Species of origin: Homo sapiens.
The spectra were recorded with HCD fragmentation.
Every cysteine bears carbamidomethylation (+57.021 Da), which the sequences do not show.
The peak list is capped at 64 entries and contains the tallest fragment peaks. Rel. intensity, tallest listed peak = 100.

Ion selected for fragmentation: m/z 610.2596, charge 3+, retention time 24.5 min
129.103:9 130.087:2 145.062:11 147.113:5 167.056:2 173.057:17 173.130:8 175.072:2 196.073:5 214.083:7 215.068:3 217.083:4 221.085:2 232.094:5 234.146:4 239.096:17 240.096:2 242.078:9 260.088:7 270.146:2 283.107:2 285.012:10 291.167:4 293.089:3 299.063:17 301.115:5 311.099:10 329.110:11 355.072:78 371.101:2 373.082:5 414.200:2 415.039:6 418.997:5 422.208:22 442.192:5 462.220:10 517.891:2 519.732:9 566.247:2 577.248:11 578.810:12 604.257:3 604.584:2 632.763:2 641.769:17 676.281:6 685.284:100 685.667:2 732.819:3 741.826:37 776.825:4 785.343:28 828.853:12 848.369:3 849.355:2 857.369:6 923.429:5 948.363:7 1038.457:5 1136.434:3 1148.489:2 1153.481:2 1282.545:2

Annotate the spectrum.
147.113 → y1 +K
234.146 → y2 +S
291.167 → y3 +G
422.208 → y4 +M
923.429 → y8
462.220 → y8++
1038.457 → y9 +D
519.732 → y9++
1153.481 → y10 +D
577.248 → y10++
641.769 → y11++ +E
685.284 → y12++ +S
741.826 → y13++ +L
785.343 → y14++ +S
828.853 → y15++ +S
857.369 → y16++ +G
173.057 → b2 +N[Deamidated]G
260.088 → b3 +S
676.281 → b7
1136.434 → b11
129.103 → y1-H2O
130.087 → y1-NH3
632.763 → y11-H2O++
732.819 → y13-H2O++
776.825 → y14-NH3++
848.369 → y16-H2O++
242.078 → b3-H2O
329.110 → b4-H2O
442.192 → b5-H2O
145.062 → a2
232.094 → a3
604.257 → precursor-H2O+++
604.584 → precursor-NH3+++
175.072 → SS internal
217.083 → SE internal

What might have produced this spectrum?
#1 N[Deamidated]GSSLSEDDTERDMGSK, 99%

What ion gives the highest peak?
The peak at m/z 685.284 is the ion y12++, which here means the last 12 residues (SEDDTERDMGSK), charge 2+.

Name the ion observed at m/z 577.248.
m/z 577.248 is identified as y10++, representing the last 10 residues (DDTERDMGSK), charge 2+.